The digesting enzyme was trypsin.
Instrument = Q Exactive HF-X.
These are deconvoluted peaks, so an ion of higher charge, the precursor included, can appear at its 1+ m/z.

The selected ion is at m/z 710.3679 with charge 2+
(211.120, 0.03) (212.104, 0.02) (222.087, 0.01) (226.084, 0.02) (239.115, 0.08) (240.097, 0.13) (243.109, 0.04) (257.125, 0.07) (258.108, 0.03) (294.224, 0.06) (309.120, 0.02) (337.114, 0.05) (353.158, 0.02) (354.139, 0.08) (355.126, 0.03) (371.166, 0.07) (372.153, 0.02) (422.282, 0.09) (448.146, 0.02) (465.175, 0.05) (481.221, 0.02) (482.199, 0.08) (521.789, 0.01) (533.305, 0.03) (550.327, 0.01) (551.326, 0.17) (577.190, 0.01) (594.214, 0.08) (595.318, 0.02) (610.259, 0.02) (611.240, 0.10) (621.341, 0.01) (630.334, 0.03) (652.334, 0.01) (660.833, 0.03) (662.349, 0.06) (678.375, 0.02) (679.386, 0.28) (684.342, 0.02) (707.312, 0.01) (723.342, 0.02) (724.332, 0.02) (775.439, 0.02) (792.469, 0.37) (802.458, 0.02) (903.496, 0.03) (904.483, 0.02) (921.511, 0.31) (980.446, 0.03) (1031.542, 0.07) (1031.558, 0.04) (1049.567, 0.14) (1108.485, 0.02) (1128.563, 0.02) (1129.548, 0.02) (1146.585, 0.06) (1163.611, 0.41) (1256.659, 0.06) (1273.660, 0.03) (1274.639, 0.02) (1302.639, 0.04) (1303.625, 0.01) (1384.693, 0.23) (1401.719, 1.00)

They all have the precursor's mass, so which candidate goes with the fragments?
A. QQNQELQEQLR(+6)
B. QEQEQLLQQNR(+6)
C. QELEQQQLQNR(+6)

A fits best. Ion matches (b and y): 10 for A, 1 for B and 3 for C.

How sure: 0.99
Ions assigned: b2-H2O 239.115 | b2-NH3 240.097 | int. QN 243.109 | b2 257.125 | int. QE 258.108 | y2 294.224 | b3-H2O 353.158 | b3-NH3 354.139 | b3 371.166 | int. NQE 372.153 | y3 422.282 | b4-H2O 481.221 | b4-NH3 482.199 | y4 551.326 | b5-H2O 610.259 | b5-NH3 611.240 | y5 679.386 | b6-H2O 723.342 | b6-NH3 724.332 | y6-NH3 775.439 | y6 792.469 | y7-H2O 903.496 | y7-NH3 904.483 | y7 921.511 | b8-H2O 980.446 | y8-H2O 1031.558 | y8 1049.567 | y9-NH3 1146.585 | y9 1163.611 | y10-H2O 1273.660 | y10-NH3 1274.639